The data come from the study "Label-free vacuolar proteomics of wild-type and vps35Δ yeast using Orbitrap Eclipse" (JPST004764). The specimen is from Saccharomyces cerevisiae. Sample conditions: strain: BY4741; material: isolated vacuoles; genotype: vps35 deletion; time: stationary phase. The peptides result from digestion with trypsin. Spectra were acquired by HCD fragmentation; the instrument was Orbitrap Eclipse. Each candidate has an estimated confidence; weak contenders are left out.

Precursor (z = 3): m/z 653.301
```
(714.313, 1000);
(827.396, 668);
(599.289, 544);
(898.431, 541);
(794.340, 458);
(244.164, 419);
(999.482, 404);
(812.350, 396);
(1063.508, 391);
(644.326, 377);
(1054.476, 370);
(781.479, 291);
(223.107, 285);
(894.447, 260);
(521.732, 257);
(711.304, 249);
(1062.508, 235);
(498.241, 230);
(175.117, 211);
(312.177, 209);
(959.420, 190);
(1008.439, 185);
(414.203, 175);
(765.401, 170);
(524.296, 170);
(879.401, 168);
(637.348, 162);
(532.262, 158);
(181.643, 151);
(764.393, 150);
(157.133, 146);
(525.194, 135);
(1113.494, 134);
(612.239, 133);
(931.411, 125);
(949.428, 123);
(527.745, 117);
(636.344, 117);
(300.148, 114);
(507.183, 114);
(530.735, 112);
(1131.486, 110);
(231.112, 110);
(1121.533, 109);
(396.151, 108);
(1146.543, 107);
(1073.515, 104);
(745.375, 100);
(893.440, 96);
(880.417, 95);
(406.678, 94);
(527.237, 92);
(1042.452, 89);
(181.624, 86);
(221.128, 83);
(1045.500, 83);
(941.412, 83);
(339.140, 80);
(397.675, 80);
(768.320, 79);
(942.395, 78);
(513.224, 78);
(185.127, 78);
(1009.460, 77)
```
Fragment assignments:
* 157.133 = int. AL-CO
* 175.117 = y1
* 185.127 = int. AL
* 300.148 = y5 2+
* 312.177 = y2
* 339.140 = b3
* 397.675 = b8-H2O 2+
* 406.678 = b8 2+
* 414.203 = y7 2+
* 498.241 = y4
* 521.732 = b10-H2O 2+
* 530.735 = b10 2+
* 599.289 = y5
* 612.239 = b6
* 711.304 = b7
* 714.313 = y6
* 794.340 = b8-H2O
* 812.350 = b8
* 827.396 = y7
* 880.417 = y8-H2O
* 898.431 = y8
* 941.412 = b9-H2O
* 942.395 = b9-NH3
* 959.420 = b9
* 999.482 = y9
* 1042.452 = b10-H2O
* 1113.494 = b11-H2O
* 1146.543 = y10
Candidates:
1) NSHTGDVTFTALDTGEHR, probability 99%
Modified residues: none
Elemental formula: C81H124N26O31
Theoretical neutral mass: 1956.8926 Da
Explained intensity: 54%
Cleavages seen: 12 of 17
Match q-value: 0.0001
From protein: Protein ERP5 (ERP5, P38819)
Organism: Saccharomyces cerevisiae
Neutral mass: 1956.881 Da
Residues the ladder does not order: N1-H3, T4-D6, G15-E16